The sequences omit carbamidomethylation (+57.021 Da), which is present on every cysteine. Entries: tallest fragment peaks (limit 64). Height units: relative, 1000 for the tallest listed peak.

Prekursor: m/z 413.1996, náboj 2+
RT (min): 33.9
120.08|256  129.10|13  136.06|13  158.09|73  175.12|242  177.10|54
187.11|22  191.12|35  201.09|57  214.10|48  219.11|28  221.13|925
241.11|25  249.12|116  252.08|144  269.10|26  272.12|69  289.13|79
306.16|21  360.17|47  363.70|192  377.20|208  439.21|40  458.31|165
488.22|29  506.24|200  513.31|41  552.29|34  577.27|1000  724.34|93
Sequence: TFDRGMV (confidence 75%); or something unlisted (confidence 25%)
Peaks accounted for: 577.27 [b5], 221.13 [a2], 120.08 [imm(F)], 249.12 [b2], 724.34 [y6]

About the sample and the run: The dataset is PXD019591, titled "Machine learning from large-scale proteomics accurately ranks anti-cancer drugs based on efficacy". Organism of origin: Homo sapiens. Sample conditions: material: cancer cell line. Digestion enzyme: trypsin. Acquisition was done on Q Exactive Plus.